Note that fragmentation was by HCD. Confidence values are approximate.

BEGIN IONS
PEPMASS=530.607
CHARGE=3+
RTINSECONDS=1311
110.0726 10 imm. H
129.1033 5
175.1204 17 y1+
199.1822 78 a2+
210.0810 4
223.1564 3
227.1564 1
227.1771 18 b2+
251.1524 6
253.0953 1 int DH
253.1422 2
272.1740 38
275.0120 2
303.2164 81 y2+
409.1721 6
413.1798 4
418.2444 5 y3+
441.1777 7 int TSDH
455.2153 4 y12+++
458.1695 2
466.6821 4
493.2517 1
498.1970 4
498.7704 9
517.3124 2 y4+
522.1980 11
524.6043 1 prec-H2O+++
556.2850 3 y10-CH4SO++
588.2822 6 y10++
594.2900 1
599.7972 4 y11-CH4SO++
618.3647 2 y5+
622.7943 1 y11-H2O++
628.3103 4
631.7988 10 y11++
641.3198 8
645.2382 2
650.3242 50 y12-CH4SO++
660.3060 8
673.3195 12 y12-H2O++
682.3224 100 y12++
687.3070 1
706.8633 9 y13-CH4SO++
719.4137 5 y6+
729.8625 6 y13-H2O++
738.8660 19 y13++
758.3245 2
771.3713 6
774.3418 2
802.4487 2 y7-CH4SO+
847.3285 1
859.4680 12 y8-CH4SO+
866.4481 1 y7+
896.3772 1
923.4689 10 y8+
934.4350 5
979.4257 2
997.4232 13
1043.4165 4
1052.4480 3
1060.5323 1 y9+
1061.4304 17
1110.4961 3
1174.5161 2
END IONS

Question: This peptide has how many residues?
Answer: Residues: 14.

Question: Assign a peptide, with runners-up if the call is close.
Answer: IITSDHGM[Oxidation]TTVDKR 99%